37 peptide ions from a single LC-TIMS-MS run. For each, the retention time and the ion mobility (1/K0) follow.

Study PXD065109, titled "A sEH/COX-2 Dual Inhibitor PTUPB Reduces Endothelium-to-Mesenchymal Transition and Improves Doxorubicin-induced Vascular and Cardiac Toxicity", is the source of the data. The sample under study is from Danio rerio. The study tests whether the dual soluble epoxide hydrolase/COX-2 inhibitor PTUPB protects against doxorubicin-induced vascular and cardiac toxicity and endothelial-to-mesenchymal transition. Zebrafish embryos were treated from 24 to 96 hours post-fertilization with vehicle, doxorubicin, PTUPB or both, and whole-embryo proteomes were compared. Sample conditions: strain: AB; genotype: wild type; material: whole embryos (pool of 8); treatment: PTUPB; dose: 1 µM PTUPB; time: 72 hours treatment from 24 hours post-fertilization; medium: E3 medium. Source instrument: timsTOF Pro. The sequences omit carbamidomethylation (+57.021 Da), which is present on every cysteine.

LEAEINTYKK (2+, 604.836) RT 24.5 min; 1/K0 = 0.921
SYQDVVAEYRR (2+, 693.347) RT 60.5 min; 1/K0 = 0.974
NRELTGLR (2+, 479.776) RT 22.4 min; 1/K0 = 0.805
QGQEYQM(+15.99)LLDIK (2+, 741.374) RT 58.5 min; 1/K0 = 0.992
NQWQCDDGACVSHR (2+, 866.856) RT 23.0 min; 1/K0 = 1.027
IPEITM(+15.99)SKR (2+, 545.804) RT 23.6 min; 1/K0 = 0.865
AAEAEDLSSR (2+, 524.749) RT 20.1 min; 1/K0 = 0.786
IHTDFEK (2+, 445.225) RT 21.6 min; 1/K0 = 0.766
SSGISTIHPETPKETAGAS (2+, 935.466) RT 58.0 min; 1/K0 = 1.094
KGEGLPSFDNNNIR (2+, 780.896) RT 64.4 min; 1/K0 = 0.994
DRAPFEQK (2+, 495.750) RT 20.4 min; 1/K0 = 0.808
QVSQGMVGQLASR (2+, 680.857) RT 50.5 min; 1/K0 = 0.937
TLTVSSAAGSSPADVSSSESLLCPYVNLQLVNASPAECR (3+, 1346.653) RT 66.3 min; 1/K0 = 1.148
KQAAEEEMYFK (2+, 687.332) RT 27.8 min; 1/K0 = 0.941
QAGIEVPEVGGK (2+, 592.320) RT 50.6 min; 1/K0 = 0.863
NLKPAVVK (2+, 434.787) RT 21.9 min; 1/K0 = 0.836
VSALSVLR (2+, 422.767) RT 34.7 min; 1/K0 = 0.762
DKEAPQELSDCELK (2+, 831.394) RT 55.9 min; 1/K0 = 1.026
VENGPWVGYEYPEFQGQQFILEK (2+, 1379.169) RT 67.0 min; 1/K0 = 1.308
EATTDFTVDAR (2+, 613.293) RT 29.2 min; 1/K0 = 0.866
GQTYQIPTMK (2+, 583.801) RT 51.4 min; 1/K0 = 0.859
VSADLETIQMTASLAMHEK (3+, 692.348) RT 67.9 min; 1/K0 = 0.914
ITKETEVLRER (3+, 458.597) RT 22.4 min; 1/K0 = 0.757
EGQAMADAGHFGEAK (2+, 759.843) RT 25.5 min; 1/K0 = 1.031
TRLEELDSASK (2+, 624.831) RT 24.2 min; 1/K0 = 0.893
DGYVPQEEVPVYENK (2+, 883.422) RT 46.9 min; 1/K0 = 1.077
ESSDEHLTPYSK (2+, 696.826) RT 22.6 min; 1/K0 = 0.927
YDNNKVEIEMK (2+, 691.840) RT 27.2 min; 1/K0 = 0.978
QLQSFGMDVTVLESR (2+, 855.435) RT 66.5 min; 1/K0 = 1.051
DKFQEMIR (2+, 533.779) RT 29.3 min; 1/K0 = 0.828
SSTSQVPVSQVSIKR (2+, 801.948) RT 58.0 min; 1/K0 = 1.056
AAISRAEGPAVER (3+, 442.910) RT 22.4 min; 1/K0 = 0.740
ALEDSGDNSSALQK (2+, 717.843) RT 22.8 min; 1/K0 = 0.946
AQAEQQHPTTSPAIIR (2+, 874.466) RT 26.1 min; 1/K0 = 1.063
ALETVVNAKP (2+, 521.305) RT 51.4 min; 1/K0 = 0.809
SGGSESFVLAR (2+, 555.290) RT 32.1 min; 1/K0 = 0.830
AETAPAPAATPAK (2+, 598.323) RT 21.4 min; 1/K0 = 0.831